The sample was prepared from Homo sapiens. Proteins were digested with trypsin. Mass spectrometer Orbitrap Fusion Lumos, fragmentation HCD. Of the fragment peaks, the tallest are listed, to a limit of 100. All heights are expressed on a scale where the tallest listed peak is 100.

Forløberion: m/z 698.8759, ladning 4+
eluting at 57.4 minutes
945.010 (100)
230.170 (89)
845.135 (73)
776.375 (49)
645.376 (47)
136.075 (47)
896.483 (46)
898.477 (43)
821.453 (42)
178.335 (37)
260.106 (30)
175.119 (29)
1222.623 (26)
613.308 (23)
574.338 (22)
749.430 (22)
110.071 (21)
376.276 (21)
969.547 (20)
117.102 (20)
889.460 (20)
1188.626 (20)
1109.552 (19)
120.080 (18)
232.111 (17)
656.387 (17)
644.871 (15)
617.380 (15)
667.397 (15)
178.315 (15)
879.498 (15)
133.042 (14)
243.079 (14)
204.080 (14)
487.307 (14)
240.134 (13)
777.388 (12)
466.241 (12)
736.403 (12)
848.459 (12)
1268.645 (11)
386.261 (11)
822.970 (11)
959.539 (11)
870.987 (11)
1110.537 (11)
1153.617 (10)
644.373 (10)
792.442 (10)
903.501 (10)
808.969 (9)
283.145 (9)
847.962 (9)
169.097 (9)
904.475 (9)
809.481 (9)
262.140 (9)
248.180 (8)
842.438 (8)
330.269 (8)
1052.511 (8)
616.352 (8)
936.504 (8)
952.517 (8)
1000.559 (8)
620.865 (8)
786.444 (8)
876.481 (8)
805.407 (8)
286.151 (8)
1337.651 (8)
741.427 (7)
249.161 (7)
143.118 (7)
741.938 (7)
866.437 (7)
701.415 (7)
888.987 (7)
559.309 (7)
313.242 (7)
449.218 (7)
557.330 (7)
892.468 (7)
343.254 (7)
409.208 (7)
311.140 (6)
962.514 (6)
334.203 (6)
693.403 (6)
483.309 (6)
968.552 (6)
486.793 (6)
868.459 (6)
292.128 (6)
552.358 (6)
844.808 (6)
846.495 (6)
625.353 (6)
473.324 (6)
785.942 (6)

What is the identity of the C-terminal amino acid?
Arginine, written R.

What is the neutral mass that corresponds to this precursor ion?
It comes to 2791.474 Da, via (m/z − 1.00728) × 4.

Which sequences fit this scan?
VC[Carbamidomethyl]ASEK[TMT6plex]PPK[TMT6plex]DLGYIYFYQR
Match confidence: firm

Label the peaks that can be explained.
y13++ = 945.010; tag ion = 230.170; y17+++ = 845.135; y5 = 776.375; int ASEK[TMT6plex] = 645.376; Y immonium = 136.075; y12++ = 896.483; y18+++ = 898.477; y16+++ = 821.453; b2 = 260.106; y1 = 175.119; y9 = 1222.623; y4 = 613.308; int SEK[TMT6plex] = 574.338; y14+++ = 749.430; y6 = 889.460; F immonium = 120.080; a2 = 232.111; int PPK[TMT6plex]D = 667.397; C(cam) immonium = 133.042; int EK[TMT6plex] = 487.307; y3 = 466.241; y11++ iso1 = 848.459; b12++ = 870.987; y15+++ = 792.442; int YF-CO = 283.145; y11++ = 847.962; b6 = 904.475; y7 = 1052.511; y13-NH3++ = 936.504; b13++ = 952.517; b14-NH3++ = 1000.559; b10++ iso1 = 786.444; a6 = 876.481; y2-NH3 = 286.151; y10 = 1337.651; y3-NH3 = 449.218; int YF = 311.140; int YQ = 292.128; b10++ = 785.942

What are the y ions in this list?
y1, y3, y4, y5, y6, y7, y9, y10, y11, y12, y13, y14, y15, y16, y17 and y18.

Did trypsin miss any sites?
Cleavage did not occur after K9; the total is 1.

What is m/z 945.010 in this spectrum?
The ion y13++ accounts for m/z 945.010: the last 13 residues (PPKDLGYIYFYQR), charge 2+.